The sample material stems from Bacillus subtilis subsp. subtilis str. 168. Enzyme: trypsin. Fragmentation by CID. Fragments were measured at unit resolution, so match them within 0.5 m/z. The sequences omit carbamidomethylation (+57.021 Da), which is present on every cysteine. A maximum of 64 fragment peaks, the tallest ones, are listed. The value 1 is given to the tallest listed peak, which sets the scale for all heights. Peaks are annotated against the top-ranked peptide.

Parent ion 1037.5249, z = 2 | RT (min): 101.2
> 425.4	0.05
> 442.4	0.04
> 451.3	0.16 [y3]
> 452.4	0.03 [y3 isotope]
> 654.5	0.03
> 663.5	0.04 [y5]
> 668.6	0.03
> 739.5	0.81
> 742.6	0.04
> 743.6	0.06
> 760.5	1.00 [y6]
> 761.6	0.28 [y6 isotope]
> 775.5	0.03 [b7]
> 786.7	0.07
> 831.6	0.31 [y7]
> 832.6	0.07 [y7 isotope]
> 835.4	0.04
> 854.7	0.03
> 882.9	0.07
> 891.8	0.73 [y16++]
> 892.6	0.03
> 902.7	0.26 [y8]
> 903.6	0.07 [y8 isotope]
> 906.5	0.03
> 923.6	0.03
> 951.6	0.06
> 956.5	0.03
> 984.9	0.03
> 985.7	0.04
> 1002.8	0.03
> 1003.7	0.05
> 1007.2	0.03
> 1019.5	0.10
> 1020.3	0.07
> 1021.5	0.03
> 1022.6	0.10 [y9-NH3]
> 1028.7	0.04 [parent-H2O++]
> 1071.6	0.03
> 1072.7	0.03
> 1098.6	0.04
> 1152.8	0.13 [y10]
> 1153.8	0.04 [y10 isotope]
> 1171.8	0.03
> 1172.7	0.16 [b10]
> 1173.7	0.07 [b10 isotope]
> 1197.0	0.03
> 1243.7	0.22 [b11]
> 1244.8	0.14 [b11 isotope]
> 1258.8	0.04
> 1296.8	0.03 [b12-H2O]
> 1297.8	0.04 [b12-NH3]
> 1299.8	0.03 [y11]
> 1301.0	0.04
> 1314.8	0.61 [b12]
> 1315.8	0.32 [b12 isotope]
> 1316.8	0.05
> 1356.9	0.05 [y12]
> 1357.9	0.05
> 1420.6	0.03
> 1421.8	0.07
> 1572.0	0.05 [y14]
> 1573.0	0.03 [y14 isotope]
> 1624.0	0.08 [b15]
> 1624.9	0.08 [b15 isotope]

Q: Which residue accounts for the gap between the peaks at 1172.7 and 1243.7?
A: Delta = 71.0; match: alanine (A) (residue mass 71.0).

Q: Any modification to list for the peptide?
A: No reportable modification.

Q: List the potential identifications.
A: YEPLSQGFLHAAPPDIYR - 99%